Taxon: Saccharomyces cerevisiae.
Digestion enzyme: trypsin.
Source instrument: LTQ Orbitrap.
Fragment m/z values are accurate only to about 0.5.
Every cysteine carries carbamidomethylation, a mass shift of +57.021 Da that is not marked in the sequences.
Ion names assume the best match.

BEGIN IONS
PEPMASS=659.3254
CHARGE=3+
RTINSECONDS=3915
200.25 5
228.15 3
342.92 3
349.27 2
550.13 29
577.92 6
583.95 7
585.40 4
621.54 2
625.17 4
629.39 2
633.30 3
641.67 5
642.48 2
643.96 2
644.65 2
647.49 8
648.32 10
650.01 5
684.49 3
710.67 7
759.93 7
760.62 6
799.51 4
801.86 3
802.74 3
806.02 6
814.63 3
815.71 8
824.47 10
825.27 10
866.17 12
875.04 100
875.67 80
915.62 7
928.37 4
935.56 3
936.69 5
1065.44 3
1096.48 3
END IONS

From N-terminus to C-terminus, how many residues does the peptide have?
17 residues long.

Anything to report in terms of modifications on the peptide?
No, nothing to report.

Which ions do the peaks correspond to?
y_3+ +SDK 349.27, y_5+ +HV 585.40, y_6+ +V 684.49, y_6++ 342.92, y_7+ +D 799.51, y_8+ +E 928.37, y_12++ 710.67, y_13++ +V 759.93, y_14++ +E 824.47, y_14+++ 550.13, y_15++ +T 875.04, b_2+ +NI 228.15, b_14++ 814.63, b_16++ +SD 915.62, y_14-H2O++ 815.71, y_15-H2O++ 866.17, a_2+ 200.25

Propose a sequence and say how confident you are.
NITEVDKTFEDVHVSDK (prob. 99%)

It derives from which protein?
Succinate dehydrogenase [ubiquinone] flavoprotein subunit 2, mitochondrial (YJL045W, P47052), residues 525 to 541.

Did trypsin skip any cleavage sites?
Missed cleavage count: 1; located after K7.